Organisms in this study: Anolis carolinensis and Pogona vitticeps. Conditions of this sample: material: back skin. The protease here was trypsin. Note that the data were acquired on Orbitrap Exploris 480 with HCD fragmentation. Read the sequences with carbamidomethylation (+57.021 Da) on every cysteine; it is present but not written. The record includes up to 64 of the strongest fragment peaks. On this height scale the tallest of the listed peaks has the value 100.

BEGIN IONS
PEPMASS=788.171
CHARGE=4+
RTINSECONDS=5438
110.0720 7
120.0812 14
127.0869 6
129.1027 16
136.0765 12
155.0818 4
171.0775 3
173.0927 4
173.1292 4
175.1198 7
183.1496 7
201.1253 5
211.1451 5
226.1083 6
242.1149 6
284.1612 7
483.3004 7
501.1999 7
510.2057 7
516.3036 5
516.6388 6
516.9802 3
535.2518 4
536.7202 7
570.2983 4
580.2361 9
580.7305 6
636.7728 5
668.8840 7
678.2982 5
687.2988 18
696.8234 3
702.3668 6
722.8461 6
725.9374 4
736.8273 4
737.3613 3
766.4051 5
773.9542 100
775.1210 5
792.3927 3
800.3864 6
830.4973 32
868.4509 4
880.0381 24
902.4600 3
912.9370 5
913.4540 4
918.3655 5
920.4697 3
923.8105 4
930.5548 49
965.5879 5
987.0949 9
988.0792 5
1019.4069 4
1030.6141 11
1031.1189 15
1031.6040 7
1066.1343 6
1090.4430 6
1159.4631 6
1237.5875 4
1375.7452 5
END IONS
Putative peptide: NYHGQCSATASLTVLPLIEEPPREVVLR
Estimated probability: 0.90
Not ruled out: none close
Formula: C138H225N39O43S; Explained intensity: 71%; Bond coverage: 10 of 27; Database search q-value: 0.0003; Species: Pogona vitticeps
Explained peaks: 110.0720: immonium H; 136.0765: immonium Y; 155.0818: int. AT-H2O; 173.0927: int. AT; 173.1292: int. SL-CO; 175.1198: y1; 183.1496: int. LP-CO; 201.1253: int. SL; 211.1451: int. LP; 483.3004: y8 2+; 501.1999: b9-H2O 2+; 510.2057: b9 2+; 516.3036: y13 3+; 516.6388: y13 3+ M+1; 536.7202: b10-H2O 2+; 580.2361: b11-H2O 2+; 580.7305: b11-NH3 2+; 636.7728: b12-H2O 2+; 668.8840: y11 2+; 687.2988: b13-H2O 2+; 773.9542: y13 2+; 830.4973: y14 2+; 880.0381: y15 2+; 930.5548: y16 2+; 965.5879: y8; 987.0949: y17 2+; 1019.4069: b9; 1030.6141: y18 2+; 1031.1189: y18 2+ M+1; 1066.1343: y19 2+; 1090.4430: b10; 1159.4631: b11-H2O